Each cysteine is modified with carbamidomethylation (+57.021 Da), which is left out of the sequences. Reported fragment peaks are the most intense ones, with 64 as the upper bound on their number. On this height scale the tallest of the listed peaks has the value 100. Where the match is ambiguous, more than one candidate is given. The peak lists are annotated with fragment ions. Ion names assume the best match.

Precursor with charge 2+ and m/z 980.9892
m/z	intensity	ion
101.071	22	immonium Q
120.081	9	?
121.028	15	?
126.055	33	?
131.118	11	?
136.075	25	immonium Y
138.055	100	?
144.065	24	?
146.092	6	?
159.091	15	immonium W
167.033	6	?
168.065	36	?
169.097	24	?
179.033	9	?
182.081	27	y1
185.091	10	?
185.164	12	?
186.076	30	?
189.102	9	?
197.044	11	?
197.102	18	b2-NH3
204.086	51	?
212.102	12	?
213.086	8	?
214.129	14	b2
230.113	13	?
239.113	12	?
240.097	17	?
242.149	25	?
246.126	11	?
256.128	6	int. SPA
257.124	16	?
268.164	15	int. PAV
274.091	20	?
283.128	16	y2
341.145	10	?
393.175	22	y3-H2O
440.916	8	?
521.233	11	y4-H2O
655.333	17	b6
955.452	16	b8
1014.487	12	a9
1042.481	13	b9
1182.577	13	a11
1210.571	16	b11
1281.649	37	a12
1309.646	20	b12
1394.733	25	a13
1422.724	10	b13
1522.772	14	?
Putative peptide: GRPCLAWNSPAVLQQTY
Probability: 0.99
Chemical formula: C87H133N25O25S; Calculated mass: 1959.9625 Da; Cleavages seen: 9 of 16; Protein: Urokinase-type plasminogen activator (Plau, P29598); Stretches of unproven order: G1-R2, P3-A6, W7-N8, P10-A11

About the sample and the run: Organism: Rattus norvegicus. The study defines the protein composition of scent marks deposited by female rats and compares it with voided urine and clitoral gland extracts to identify the tissue origin of scent proteins. Samples come from Brown Norway and Wistar Han laboratory females and from wild-caught females, and were analysed by label-free quantitative proteomics. The sample: method: nanoLC-MS/MS, data-dependent acquisition, label-free. For digestion, trypsin was used.